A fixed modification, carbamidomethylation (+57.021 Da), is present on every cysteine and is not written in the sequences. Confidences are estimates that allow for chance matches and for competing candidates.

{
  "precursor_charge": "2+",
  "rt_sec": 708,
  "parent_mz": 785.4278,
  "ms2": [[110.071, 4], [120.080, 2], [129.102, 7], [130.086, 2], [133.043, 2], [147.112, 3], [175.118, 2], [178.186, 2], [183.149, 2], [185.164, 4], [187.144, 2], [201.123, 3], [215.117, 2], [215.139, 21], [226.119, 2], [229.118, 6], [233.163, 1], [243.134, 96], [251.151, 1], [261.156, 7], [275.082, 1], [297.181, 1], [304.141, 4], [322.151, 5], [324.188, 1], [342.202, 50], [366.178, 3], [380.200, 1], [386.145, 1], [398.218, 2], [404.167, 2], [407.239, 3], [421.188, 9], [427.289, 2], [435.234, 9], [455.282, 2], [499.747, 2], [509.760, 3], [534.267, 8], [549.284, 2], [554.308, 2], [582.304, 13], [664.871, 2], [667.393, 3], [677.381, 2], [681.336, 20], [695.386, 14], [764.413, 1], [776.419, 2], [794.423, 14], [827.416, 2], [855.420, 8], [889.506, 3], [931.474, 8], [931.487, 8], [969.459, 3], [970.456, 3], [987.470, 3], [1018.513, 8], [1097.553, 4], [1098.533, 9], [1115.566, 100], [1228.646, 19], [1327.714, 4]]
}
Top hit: IEVLPSHLFLCNK (99%)
Mass error: +1.6 ppm
Share of listed intensity explained: 87%
Bonds covered: 11 of 12
Interpreted peaks: y1+ = 147.112, y2+ = 261.156, y3+ = 421.188, y4+ = 534.267, y5+ = 681.336, y6+ = 794.423, y7+ = 931.487, y8+ = 1018.513, y8++ = 509.760, y9+ = 1115.566, y10+ = 1228.646, y11+ = 1327.714, b2+ = 243.134, b3+ = 342.202, b4+ = 455.282, b7+ = 776.419, b8+ = 889.506, y1-H2O+ = 129.102, y1-NH3+ = 130.086, y9-H2O+ = 1097.553, y9-NH3+ = 1098.533, y9-H2O++ = 549.284, b3-H2O+ = 324.188, a2+ = 215.139, a4+ = 427.289, int. EV-CO = 201.123, int. EV = 229.118, int. HL = 251.151, int. CN = 275.082, int. PSH-H2O = 304.141, int. PSH = 322.151, int. HLF = 398.218, int. LPSH = 435.234, int. PSHLF = 582.304, int. PSHLFL = 695.386, Imm-H = 110.071, Imm-F = 120.080, Imm-C(cam) = 133.043

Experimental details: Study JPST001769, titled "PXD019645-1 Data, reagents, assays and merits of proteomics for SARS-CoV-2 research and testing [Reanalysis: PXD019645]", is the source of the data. The sample was digested using trypsin. Run on Orbitrap Fusion Lumos.